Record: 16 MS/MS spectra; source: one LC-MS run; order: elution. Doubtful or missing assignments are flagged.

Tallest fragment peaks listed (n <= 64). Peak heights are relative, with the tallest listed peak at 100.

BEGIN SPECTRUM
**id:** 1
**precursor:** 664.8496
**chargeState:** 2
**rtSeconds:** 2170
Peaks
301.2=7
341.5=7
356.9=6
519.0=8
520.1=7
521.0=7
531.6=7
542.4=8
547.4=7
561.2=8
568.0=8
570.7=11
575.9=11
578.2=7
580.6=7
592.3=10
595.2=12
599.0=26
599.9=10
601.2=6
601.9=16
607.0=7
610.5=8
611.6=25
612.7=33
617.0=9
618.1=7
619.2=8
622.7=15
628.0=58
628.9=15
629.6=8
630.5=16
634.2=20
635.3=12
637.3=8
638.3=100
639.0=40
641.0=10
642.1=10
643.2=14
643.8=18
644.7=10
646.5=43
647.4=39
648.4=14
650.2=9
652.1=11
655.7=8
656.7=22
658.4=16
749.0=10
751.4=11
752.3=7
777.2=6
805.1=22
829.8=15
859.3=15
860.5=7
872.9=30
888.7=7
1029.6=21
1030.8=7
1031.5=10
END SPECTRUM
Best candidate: (+57.02)-NQGIEEALKNR - doubtful
Measured neutral mass: 1327.685 Da
Explained peaks:
y5++	301.2
b3+	356.9
b5+	599.0
b5+ iso1	599.9
p-H2O++	655.7
y7+	859.3
y7+ iso1	860.5
y9+	1029.6

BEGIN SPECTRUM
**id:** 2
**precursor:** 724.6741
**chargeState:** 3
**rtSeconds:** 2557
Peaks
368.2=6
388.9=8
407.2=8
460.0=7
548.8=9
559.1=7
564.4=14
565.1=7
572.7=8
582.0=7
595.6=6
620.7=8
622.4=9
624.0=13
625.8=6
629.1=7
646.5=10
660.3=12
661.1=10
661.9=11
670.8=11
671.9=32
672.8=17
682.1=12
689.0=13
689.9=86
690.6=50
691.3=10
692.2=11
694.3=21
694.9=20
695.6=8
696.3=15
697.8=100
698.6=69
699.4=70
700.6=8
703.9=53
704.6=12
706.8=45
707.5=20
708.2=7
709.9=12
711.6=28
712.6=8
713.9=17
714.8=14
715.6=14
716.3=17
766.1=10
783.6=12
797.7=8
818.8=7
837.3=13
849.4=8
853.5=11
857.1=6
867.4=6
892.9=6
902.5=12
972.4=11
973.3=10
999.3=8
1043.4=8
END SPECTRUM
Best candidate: none found
Measured neutral mass: 2171.000 Da

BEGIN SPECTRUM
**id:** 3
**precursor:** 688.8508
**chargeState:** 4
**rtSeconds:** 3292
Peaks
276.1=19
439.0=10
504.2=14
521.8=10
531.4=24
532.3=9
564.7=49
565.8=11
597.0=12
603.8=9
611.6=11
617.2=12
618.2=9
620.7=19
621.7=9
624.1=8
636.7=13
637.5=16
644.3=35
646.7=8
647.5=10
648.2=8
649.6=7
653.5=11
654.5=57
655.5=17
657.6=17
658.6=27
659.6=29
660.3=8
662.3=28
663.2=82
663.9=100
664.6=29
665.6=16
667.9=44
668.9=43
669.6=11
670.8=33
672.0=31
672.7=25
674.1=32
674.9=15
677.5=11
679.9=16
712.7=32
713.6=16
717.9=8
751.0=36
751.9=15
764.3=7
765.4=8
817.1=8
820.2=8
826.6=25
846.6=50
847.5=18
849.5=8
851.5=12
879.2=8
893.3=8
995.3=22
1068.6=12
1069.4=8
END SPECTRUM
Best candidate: VRVSGQGLHEGHTFE(+57.02)PAEFIIDTR - doubtful; VRVSGQGLHEGH(+57.02)TFEPAEFIIDTR - doubtful; VRVSGQGLH(+57.02)EGHTFEPAEFIIDTR - doubtful; (+57.02)-VRVSGQGLHEGHTFEPAEFIIDTR - doubtful
Measured neutral mass: 2751.374 Da
Explained peaks for the first candidate:
y2+	276.1
y4+	504.2
y9++	531.4
b15+++	564.7
y5+	617.2
b18+++	663.9
b13-H2O++	670.8
b13++	679.9
b19+++	712.7
y6+	764.3
y13++	817.1
b15++	846.6
y7+	893.3
b18++	995.3
b19++	1068.6

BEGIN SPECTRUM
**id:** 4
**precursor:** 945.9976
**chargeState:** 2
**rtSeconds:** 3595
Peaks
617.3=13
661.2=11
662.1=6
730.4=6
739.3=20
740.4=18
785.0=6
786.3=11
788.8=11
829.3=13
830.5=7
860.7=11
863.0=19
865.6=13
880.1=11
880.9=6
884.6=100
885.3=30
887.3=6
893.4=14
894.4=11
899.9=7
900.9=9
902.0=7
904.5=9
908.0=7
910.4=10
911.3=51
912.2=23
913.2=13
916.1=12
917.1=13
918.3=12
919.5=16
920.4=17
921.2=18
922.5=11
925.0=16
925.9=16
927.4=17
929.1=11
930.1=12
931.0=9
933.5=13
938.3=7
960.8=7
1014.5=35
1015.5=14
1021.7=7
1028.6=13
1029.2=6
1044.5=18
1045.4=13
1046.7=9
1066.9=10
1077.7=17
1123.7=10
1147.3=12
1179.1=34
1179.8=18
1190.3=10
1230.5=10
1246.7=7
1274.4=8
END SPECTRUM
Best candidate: (+57.02)-VYVGNASVAQDITQLQK - tentative
Measured neutral mass: 1889.981 Da
Explained peaks:
y5+	617.3
b6+	661.2
b6+ iso1	662.1
b10-H2O+	1028.6
y9+	1044.5
y9+ iso1	1045.4
b10+	1046.7
a12+	1246.7

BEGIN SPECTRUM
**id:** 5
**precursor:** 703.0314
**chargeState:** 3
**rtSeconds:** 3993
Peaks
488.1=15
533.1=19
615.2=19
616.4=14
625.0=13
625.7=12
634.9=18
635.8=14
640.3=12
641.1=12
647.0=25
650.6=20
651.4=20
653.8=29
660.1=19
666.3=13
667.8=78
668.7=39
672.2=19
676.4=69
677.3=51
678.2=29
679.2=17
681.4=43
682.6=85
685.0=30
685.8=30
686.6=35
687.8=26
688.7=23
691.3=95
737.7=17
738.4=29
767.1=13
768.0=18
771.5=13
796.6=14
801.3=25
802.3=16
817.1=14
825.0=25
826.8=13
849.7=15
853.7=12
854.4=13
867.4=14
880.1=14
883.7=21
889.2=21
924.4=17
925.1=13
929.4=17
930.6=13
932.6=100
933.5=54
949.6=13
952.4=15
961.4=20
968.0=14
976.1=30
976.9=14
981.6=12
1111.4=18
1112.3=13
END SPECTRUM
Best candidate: (+57.02)-VSSQDYGRDLQSVQNLLK - leaning
Measured neutral mass: 2106.072 Da
Explained peaks:
y5+	615.2
b11++	653.8
y7+	801.3
y7+ iso1	802.3
y14++	825.0
y15++	889.2
b16++	924.4
y8+	929.4
y8+ iso1	930.6
y16++	932.6
y17++	976.1

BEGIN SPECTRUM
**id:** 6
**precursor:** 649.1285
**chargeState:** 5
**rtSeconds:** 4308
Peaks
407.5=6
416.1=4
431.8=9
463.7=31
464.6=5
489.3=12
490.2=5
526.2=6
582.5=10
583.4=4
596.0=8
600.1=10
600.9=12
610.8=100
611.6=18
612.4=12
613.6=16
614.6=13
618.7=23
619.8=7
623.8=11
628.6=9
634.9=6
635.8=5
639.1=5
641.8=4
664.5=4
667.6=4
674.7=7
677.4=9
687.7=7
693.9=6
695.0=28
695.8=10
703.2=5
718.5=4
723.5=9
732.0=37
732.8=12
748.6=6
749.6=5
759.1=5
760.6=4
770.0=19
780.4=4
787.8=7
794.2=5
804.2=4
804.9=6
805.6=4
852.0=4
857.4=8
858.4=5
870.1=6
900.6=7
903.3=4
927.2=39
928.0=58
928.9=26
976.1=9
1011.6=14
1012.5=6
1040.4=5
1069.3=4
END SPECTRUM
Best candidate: (+57.02)-FILREDPAYLHYYDPAGGEDPLGAVHLR - doubtful
Measured neutral mass: 3240.606 Da
Explained peaks:
y8++	431.8
y14+++	463.7
y9++	489.3
y17+++ or y12++	610.8
b14+++	618.7
y14++	695.0
b14++	927.2
b15++	976.1
b16++	1011.6

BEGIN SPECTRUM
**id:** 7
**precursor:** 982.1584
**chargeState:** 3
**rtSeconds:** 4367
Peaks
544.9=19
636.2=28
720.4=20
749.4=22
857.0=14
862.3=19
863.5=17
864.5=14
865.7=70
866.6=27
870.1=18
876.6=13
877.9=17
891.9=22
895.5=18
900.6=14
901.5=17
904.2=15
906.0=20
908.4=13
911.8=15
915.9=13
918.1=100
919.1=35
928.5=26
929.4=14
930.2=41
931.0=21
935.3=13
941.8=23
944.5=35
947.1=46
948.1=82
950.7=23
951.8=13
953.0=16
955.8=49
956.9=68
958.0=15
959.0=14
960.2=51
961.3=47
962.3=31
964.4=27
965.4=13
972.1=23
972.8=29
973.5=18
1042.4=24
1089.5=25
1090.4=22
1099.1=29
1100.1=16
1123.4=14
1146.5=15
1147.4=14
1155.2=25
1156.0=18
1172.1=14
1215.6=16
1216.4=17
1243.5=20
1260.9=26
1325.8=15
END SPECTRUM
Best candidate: unknown
Measured neutral mass: 2943.453 Da

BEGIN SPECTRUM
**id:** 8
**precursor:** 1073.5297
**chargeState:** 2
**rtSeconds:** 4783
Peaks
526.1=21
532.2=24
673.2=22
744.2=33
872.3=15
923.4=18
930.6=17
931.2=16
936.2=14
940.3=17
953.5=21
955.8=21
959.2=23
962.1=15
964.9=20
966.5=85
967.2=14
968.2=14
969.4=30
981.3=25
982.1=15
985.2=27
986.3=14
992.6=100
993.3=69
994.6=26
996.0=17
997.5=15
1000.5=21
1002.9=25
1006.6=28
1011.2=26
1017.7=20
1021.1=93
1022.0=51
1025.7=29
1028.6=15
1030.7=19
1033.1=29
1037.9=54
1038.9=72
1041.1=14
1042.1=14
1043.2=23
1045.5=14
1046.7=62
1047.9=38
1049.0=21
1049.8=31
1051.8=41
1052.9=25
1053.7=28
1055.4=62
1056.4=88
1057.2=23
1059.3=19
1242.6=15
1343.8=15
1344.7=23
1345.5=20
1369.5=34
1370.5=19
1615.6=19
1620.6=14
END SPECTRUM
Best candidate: FANSLSGVQQ(+0.98)QLQAFSTYR - doubtful; FANSLSGVQQQ(+0.98)LQAFSTYR - doubtful
Measured neutral mass: 2145.045 Da
Explained peaks for the first candidate:
y4+	526.1
y5+	673.2
y6+	744.2
y7+	872.3
y8-H2O+	967.2
y8+	985.2
y8+ iso1	986.3
y10+	1242.6
b15+	1620.6

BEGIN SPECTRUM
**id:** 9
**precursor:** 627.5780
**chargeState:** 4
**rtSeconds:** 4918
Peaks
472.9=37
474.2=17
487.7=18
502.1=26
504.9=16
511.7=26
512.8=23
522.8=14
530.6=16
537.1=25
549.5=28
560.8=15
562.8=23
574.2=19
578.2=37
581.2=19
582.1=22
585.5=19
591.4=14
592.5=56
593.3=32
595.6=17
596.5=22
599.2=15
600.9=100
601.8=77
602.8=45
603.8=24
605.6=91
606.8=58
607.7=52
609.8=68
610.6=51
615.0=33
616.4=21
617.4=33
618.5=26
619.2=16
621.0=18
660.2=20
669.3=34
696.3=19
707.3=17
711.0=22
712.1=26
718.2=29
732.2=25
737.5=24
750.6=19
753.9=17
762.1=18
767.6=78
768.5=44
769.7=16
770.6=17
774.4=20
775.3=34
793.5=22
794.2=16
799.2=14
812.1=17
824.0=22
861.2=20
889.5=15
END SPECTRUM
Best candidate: (+57.02)-IC(+57.02)KPLHELIMQLLEETPEEK - doubtful; IC(+57.02)KPLH(+57.02)ELIMQLLEETPEEK - doubtful
Measured neutral mass: 2506.283 Da
Explained peaks for the first candidate:
y4+	502.1
b5+	669.3
b11++	711.0
y6+	732.2
b12++	767.6
b13++	824.0
y7+	861.2

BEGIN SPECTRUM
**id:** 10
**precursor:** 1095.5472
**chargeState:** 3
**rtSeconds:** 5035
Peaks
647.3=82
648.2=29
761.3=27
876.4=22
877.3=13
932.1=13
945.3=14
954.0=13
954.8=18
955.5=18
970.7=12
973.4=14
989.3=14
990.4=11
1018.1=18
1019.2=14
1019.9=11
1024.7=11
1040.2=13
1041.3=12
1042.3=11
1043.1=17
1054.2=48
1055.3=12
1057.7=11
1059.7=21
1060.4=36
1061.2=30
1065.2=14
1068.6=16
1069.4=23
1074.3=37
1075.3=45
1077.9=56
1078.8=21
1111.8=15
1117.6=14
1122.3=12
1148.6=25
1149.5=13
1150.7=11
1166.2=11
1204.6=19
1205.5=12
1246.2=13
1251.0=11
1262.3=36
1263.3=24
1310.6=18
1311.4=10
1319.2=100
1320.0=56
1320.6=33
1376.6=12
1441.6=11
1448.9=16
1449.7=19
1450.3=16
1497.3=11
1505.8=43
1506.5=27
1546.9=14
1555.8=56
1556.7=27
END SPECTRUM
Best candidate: NEANDPALKDELLAEANVMQQLDNPYIVR isolated at M+1 - fairly confident
Modified residues: none
Share of listed intensity explained: 32%
Measured neutral mass: 3283.620 Da (M+1 peak)
Residues the ladder does not order: N1-K9, D10-L12, L13-V18, P25-I27, V28-R29
Explained peaks:
y5+	647.3
y5+ iso1	648.2
y6+	761.3
y7+	876.4
y7+ iso1	877.3
y8+	989.3
b19++	1019.9
y9+	1117.6
y20++	1166.2
b22++	1204.6
b23++	1262.3
b12+	1310.6
b12+ iso1	1311.4
b24++	1319.2
y11+	1376.6
b27++	1505.8

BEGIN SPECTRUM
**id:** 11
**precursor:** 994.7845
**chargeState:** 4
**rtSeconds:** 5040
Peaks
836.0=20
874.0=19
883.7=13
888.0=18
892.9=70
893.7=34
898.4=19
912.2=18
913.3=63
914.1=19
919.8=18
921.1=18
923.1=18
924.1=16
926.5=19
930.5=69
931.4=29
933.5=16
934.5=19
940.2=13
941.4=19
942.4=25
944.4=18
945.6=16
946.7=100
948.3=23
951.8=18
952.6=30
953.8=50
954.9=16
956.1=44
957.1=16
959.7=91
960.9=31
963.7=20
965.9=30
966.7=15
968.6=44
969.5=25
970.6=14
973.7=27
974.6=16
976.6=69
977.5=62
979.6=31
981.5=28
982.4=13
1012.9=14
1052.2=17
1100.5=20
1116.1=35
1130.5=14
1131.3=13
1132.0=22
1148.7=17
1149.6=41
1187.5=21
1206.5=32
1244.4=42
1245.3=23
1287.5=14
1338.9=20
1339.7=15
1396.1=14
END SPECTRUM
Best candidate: (+57.02)-AGPHKEIYPYVIQELRPTLNELGISTPEELGLDKV - doubtful; AGPH(+57.02)KEIYPYVIQELRPTLNELGISTPEELGLDKV - doubtful
Measured neutral mass: 3975.109 Da
Explained peaks for the first candidate:
b23+++	892.9
b25+++	959.7
b16++ or y26+++	976.6
y9-H2O+	981.5
y9-H2O+ iso1	982.4
y10+	1100.5
b19++	1132.0
b30+++	1149.6
y11+	1187.5
b23++	1338.9

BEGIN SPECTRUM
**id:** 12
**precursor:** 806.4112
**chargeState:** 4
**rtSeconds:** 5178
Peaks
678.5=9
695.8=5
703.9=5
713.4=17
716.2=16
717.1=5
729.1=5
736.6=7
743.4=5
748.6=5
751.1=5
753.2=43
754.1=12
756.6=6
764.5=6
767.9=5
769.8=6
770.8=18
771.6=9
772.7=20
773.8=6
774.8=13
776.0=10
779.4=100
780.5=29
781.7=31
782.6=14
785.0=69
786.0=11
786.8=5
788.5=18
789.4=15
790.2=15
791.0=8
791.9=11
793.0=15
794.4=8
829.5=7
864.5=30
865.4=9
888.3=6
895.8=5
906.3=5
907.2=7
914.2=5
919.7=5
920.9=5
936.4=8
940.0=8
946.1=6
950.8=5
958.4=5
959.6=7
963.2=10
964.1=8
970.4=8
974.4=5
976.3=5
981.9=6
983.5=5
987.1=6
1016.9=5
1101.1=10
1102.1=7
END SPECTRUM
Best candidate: unknown
Measured neutral mass: 3221.616 Da

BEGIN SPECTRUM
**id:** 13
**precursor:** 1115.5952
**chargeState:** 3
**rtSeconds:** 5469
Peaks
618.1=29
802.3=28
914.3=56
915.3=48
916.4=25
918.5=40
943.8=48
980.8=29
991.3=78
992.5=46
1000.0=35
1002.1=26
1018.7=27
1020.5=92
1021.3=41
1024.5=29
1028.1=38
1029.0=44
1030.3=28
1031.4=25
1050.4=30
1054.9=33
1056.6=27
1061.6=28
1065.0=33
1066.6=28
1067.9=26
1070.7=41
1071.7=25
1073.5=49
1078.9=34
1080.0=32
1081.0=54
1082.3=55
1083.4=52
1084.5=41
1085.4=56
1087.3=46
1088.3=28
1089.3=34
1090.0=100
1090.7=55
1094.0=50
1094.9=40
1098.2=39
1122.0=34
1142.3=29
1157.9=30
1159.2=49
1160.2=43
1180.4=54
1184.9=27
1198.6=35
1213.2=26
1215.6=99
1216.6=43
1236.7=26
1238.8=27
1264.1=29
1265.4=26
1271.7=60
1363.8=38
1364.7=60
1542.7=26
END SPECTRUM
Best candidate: RFQSVPAQPGQTSPLLQYFGILLDQGQLNK isolated at M+1 - tentative; RFQSVPAQPGQTSPLLQ(+0.98)YFGILLDQGQLNK - doubtful
Measured neutral mass: 3343.764 Da (M+1 peak)
Explained peaks for the first candidate:
b5+	618.1
y7+	802.3
b8+	914.3
b17++	918.5
y17++	980.8
b18++	1000.0
y18++	1024.5
b19++	1073.5
y11+	1198.6
y22++ or b22++	1215.6
b23++	1271.7
y25++	1363.8
b28++	1542.7

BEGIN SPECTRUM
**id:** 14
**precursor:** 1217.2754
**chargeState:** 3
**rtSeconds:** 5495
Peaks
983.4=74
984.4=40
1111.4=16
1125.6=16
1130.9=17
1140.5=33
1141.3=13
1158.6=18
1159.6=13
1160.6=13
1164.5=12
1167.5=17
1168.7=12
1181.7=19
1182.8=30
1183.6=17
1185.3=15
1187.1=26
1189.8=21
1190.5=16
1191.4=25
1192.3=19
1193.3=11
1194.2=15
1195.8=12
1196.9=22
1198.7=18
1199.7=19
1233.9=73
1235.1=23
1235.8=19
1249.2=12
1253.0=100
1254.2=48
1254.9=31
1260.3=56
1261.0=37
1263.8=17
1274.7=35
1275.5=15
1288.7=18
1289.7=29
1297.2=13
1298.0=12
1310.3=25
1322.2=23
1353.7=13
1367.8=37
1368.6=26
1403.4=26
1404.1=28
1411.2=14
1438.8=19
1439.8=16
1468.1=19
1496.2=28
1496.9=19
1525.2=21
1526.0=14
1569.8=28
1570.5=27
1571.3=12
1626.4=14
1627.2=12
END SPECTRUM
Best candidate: SSIAELNNN(+0.98)IQSVSDTSSVTFQYLTLLKDM(+15.99)WK - doubtful; SSIAELNNNIQSVSDTSSVTFQYLTLLKDM(+15.99)WK isolated at M+1 - doubtful; SSIAELNNNIQSVSDTSSVTFQ(+0.98)YLTLLKDM(+15.99)WK - doubtful; SSIAELNN(+0.98)NIQSVSDTSSVTFQYLTLLKDM(+15.99)WK - doubtful
Measured neutral mass: 3648.804 Da
Explained peaks for the first candidate:
y19++	1140.5
b11-H2O+	1167.5
b11-H2O+ iso1	1168.7
y20++	1189.8
y22++	1297.2
y23++ or b13-H2O+	1353.7
y24++	1411.2
y25++	1468.1
y26++	1525.2

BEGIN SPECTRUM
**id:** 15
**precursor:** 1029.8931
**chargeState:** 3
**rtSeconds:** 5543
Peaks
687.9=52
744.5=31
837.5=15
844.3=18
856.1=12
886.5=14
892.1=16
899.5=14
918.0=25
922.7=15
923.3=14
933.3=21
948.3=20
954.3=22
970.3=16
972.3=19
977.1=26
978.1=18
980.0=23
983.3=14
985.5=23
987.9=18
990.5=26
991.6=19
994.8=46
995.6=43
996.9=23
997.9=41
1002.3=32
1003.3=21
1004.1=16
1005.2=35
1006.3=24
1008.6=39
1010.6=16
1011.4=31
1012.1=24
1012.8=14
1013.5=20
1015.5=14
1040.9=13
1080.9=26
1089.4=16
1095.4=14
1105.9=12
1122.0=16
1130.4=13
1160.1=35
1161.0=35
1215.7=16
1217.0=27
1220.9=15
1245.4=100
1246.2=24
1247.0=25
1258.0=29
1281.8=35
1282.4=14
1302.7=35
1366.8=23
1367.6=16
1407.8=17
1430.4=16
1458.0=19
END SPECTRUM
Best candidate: NLQELGLNQNQLSFLPANLFSSLRELK isolated at M+1 - tentative
Measured neutral mass: 3086.657 Da (M+1 peak)
Explained peaks:
y12++	687.9
y13++	744.5
y16++	918.0
b18++	997.9
b9+	1010.6
y20++	1160.1
y21++	1217.0
y22++	1245.4
y25++	1430.4

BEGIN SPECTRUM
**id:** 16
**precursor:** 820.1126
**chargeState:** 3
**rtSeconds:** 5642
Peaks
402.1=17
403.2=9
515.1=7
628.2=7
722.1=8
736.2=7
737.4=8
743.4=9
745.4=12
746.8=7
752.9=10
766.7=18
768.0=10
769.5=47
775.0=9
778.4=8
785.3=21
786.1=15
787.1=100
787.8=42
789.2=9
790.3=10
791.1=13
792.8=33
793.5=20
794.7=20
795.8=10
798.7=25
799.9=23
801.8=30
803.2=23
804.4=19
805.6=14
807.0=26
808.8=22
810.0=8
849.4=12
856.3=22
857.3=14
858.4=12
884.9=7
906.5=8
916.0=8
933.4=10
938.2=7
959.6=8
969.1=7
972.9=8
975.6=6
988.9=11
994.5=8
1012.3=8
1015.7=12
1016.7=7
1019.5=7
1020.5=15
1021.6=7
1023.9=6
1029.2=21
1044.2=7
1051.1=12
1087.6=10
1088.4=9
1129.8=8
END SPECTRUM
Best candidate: not identified
Measured neutral mass: 2457.316 Da

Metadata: Digestion enzyme: trypsin. Fragmented using CID. Fragment m/z values are accurate only to about 0.5.